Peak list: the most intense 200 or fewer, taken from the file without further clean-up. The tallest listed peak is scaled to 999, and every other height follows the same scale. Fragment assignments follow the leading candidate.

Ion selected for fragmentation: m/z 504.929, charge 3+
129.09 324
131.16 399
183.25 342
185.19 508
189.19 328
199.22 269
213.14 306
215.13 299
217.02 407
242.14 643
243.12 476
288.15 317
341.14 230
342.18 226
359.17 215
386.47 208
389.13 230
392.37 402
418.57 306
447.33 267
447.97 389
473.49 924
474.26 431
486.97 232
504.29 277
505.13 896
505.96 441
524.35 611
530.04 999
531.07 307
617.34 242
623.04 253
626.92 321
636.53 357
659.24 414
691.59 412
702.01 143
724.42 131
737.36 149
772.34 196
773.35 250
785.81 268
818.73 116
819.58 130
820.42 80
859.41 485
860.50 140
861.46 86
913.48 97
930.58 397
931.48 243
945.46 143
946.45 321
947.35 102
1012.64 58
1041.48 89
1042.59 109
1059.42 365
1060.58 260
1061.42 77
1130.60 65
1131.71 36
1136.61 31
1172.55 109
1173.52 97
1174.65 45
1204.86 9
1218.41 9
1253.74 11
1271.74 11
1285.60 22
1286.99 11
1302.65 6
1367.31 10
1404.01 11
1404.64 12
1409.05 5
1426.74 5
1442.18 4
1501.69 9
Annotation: 129.09 y(1)-H2O, 242.14 b(2), 341.14 b(3), 386.47 y(6)^2, 530.04 y(9)^2 or y(4), 636.53 y(11)^2, 659.24 y(5), 772.34 y(6), 859.41 y(7), 860.50 y(7) iso1, 1041.48 y(9)-H2O, 1059.42 y(9), 1060.58 y(9) iso1, 1172.55 y(10), 1173.52 y(10) iso1
Call: IQVLEASLEDHMK (99%)
Modified residues: none
Monoisotopic mass: 1511.7654 Da
Matched intensity: 26%
Bonds covered: 6 of 12
Source protein: Family with sequence similarity 184, member A (Fam184a, E9PW83)
Residues: 111-123
Protein's organism: Mus musculus

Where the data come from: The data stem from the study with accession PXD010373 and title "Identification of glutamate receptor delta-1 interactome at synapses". The biological material was derived from Mus musculus. Digestion was done with trypsin. MS/MS on Orbitrap Fusion Lumos, fragmentation by HCD. MS2 resolution: low (0.5 m/z tolerance).